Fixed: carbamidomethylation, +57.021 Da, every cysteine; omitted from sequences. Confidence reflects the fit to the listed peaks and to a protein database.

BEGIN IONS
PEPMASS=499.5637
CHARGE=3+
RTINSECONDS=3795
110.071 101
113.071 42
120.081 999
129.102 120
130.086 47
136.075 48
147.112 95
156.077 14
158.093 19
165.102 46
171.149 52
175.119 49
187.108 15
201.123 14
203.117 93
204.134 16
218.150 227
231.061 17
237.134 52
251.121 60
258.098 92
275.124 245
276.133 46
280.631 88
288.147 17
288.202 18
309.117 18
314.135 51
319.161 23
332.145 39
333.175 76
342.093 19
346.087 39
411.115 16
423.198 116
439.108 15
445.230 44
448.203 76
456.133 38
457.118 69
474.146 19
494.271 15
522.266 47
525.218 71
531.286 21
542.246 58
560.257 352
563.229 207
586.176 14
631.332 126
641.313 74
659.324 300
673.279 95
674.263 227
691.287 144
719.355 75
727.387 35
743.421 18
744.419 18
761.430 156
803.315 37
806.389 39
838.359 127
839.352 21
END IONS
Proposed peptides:
- HHGLDVFQDDDAK 99%
PTMs: none; Formula: C64H93N19O23; Calculated monoisotopic mass: 1495.6692 Da; Matched intensity: 76%; Bonds covered: 11 of 12; Residues the ladder does not order: none
Assigned peaks:
ion	m/z
F immonium	120.081
b5	560.257
b6	659.324
b2	275.124
y2	218.150
y6-NH3	674.263
y5	563.229
y6	691.287
y7	838.359
a6	631.332
y1-H2O	129.102
internal HGLD	423.198
H immonium	110.071
y1	147.112
y6-H2O	673.279
b5++	280.631
y3	333.175
y4	448.203
b6-H2O	641.313
b5-H2O	542.246
b3-H2O	314.135
y1-NH3	130.086
internal FQ	276.133
b4	445.230
b7	806.389
b3	332.145
internal DDD	346.087
internal QDDD	474.146
internal DD	231.061
y2-NH3	201.123

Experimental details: The peptides result from digestion with trypsin. Measured on Q Exactive Plus.